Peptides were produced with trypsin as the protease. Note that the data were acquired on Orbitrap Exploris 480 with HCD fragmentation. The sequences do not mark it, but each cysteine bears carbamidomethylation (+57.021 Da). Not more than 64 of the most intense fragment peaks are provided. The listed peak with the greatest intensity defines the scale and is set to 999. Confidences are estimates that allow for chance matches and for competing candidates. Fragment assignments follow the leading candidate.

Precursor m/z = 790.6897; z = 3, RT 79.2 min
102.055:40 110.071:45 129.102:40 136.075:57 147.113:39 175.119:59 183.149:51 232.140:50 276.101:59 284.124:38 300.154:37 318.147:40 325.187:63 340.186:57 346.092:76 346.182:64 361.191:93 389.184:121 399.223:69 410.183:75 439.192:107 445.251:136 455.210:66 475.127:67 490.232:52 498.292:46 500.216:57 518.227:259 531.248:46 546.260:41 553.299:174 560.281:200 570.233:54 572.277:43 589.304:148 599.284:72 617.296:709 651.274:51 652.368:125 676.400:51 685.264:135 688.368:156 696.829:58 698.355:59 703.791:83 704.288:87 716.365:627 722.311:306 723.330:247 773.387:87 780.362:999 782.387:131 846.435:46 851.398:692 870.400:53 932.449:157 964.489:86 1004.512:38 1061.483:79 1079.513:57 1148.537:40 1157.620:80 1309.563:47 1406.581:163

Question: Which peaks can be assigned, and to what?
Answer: 175.119 = y(1), 232.140 = y(2), 346.182 = y(3), 445.251 = y(4), 560.281 = y(5), 723.330 = y(6), 780.362 = y(7), 851.398 = y(8), 964.489 = y(9), 1079.513 = y(10), 1309.563 = y(12), 439.192 = b(4), 651.274 = b(6), 722.311 = b(7), 410.183 = b(8)²⁺, 932.449 = b(9), 1061.483 = b(10), 531.248 = b(10)²⁺, 1406.581 = b(13), 703.791 = b(13)²⁺, 518.227 = b(5)-H2O, 704.288 = b(7)-H2O, 284.124 = int(PDA), 300.154 = int(DLA), 340.186 = int(PLE), 455.210 = int(PLED), 475.127 = int(EDDD), 685.264 = int(PLEDDD), 102.055 = imm E, 110.071 = imm H, 136.075 = imm Y

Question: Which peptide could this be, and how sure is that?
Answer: TAHEPDAPLEDDDLAGYDVNGR
Assignment confidence: firm, 99%

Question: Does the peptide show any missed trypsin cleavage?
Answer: Count: 0.